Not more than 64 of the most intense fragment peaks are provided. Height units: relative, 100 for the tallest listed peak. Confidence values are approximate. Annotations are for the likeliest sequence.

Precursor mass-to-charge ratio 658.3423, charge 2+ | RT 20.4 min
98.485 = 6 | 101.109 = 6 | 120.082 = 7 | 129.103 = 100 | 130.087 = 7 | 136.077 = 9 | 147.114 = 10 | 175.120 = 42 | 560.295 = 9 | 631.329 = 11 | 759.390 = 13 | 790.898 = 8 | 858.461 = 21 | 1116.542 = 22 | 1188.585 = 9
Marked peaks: {"175.120": "y1 +R", "560.295": "y4 +WAQ", "631.329": "y5 +A", "759.390": "y6 +Q", "858.461": "y7 +V", "1116.542": "y9 +EE", "101.109": "a1"}
Peptide: KAEEVQAWAQR (secure)
Error: +1.5 ppm; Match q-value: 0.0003; Precursor neutral mass: 1314.670 Da

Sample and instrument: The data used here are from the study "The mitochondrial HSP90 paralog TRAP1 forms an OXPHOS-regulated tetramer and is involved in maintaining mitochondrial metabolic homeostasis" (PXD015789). The origin of the sample is Homo sapiens. Sample details: strain: HEK293T; material: mitochondrial lysate pull-down; treatment: bait: TRAP1 E115A/R402A (low ATPase). For digestion, trypsin was used. The measurements used Q Exactive as the mass spectrometer and HCD for fragmentation.